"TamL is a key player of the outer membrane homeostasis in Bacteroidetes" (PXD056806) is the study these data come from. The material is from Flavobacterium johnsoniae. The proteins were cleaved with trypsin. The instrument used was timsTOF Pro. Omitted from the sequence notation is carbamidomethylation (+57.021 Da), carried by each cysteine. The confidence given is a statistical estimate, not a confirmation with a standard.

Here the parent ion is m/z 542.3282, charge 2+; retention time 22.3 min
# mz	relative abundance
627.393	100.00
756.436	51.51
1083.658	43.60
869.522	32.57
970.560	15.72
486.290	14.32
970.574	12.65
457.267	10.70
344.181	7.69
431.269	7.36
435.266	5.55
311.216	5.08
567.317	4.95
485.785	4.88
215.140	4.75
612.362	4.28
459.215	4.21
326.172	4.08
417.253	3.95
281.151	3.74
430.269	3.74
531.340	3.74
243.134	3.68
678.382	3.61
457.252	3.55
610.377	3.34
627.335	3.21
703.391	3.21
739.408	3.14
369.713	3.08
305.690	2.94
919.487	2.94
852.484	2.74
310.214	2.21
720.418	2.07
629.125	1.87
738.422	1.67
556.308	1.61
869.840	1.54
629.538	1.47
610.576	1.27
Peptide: ITIEPVQKR
Confidence in the match: near certain
Chemical formula: C48H86N14O14 | Monoisotopic mass: 1082.6448 Da | Error: -2.7 ppm | Explained intensity: 77% | Residues the ladder does not order: P5-V6, Q7-R9
Assignments: 215.140 (b_2), 243.134 (internal-IE), 305.690 (y_5-NH3++), 310.214 (b_3-H2O), 326.172 (internal-EPV), 344.181 (internal-TIE), 369.713 (y_6-H2O++), 431.269 (y_3), 435.266 (y_7++), 457.267 (b_4), 485.785 (y_8++), 610.377 (y_5-NH3), 627.393 (y_5), 738.422 (y_6-H2O), 739.408 (y_6-NH3), 756.436 (y_6), 852.484 (y_7-NH3), 869.522 (y_7), 970.574 (y_8), 1083.658 (p)